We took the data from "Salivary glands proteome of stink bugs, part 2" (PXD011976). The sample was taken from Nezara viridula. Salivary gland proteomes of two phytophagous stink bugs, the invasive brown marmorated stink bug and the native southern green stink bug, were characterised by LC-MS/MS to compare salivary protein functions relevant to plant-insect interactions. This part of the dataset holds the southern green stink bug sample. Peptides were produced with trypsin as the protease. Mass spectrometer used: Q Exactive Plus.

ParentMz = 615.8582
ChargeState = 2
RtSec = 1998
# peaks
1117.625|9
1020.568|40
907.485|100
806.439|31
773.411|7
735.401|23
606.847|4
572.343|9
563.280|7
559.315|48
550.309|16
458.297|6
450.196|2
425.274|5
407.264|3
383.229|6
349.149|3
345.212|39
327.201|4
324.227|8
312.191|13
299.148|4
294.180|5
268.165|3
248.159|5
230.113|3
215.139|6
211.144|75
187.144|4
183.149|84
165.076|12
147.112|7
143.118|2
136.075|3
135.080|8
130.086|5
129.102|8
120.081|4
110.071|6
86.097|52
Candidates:
* LPITAYNLPTK, 0.99
Molecular formula: C58H95N13O16
Calculated monoisotopic mass: 1229.7020 Da
Mass error: -0.1 ppm
Intensity explained: 93%
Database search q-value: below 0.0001
Species: Nezara viridula
Ion assignments:
86.097: immonium L/I
129.102: y1-18
130.086: y1-17
136.075: immonium Y
147.112: y1
183.149: a2
187.144: int(IT-28)
211.144: b2
215.139: int(IT)
248.159: y2
294.180: int(PIT-18)
312.191: int(PIT)
324.227: b3
327.201: y3-18
345.212: y3
349.149: int(AYN)
383.229: int(PITA)
407.264: b4-18
425.274: b4
450.196: int(TAYN)
458.297: y4
550.309: y10-18^2+
559.315: y10^2+
572.343: y5
606.847: prec-18^2+
735.401: y6
773.411: b7
806.439: y7
907.485: y8
1020.568: y9
1117.625: y10